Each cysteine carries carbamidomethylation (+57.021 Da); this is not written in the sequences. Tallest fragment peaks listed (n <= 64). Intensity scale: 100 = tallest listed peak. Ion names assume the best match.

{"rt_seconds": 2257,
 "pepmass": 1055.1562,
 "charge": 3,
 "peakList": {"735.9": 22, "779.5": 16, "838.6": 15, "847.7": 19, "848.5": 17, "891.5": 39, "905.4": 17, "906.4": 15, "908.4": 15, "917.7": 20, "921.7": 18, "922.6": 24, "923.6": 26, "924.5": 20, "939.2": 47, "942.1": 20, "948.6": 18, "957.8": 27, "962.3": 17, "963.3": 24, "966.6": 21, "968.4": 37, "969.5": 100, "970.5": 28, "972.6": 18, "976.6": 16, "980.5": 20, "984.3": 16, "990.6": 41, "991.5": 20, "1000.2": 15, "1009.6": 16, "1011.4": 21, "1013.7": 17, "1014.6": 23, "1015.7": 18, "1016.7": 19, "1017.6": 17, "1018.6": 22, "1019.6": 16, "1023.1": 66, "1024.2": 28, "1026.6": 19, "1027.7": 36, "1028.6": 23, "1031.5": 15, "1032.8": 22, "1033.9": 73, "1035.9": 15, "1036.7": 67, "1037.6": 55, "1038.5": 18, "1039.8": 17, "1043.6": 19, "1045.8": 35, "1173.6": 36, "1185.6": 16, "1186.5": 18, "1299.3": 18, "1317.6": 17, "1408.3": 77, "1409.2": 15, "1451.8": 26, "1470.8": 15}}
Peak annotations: {"969.5": "y8", "1173.6": "y10 +GF", "1470.8": "y13 +PSL", "980.5": "y18^2+", "1408.3": "y27^2+", "1451.8": "y28^2+ +S", "968.4": "y28^3+", "1317.6": "b13", "847.7": "b17^2+", "1186.5": "b12-H2O", "939.2": "y27^3+ or b19^2+", "970.5": "y8 isotope"}
Best match: CTSPGGSYGHLSIGTMSPSLGFPAQM[Oxidation]NHQK
Probability correct: 0.90
Mods: oxidation on M26
Matched intensity: 26%
Cleavages seen: 7 of 29
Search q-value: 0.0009
Measured neutral mass: 3162.447 Da
Residues whose order the peaks leave open: C1-T2, P4-S12, G14-S17, P18-L20, G21-F22, P23-K30

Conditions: Conditions of this sample: run type: standard; material: synthetic tryptic peptide pool. Mass spectrometer: Orbitrap Fusion ETD. Fragmentation method: CID. Fragment tolerance: 0.5 m/z. These are synthetic peptides, not a digest.